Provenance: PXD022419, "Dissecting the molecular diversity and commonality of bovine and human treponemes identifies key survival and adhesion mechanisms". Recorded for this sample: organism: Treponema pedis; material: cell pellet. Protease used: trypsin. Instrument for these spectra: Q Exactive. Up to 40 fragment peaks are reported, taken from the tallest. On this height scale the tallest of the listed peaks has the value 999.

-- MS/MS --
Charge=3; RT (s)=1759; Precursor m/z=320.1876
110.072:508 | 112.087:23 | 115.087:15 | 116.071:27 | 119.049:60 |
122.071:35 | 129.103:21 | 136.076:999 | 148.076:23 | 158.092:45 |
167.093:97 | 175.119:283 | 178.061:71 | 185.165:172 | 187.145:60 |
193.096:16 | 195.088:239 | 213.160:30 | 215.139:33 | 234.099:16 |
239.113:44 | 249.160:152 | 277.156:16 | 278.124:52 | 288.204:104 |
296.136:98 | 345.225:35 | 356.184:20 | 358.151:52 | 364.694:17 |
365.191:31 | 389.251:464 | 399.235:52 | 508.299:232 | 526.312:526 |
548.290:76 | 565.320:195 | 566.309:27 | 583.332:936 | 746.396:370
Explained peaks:
y1: 175.12
y2: 288.20
y3: 389.25
y4: 526.31
y5: 583.33
y6: 746.40
b2: 213.16
y1-NH3: 158.09
y4-H2O: 508.30
y5-H2O: 565.32
y5-NH3: 566.31
y6-H2O^2+: 364.69
y6-NH3^2+: 365.19
a2: 185.17
int. GH-CO: 167.09
int. TL-CO: 187.15
int. GH: 195.09
int. TL: 215.14
int. HT: 239.11
int. LY-CO: 249.16
int. LY: 277.16
int. GHT-H2O: 278.12
int. GHT: 296.14
int. YGH: 358.15
Imm-H: 110.07
Imm-R-NH3: 112.09
Imm-Y: 136.08
Call: VLYGHTLR 0.99
Formula: C44H71N13O11
Theoretical neutral mass: 957.5396 Da
Share of listed intensity explained: 93%
Backbone bonds with an ion: 6 of 7
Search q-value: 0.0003
Residues whose order the peaks leave open: V1-L2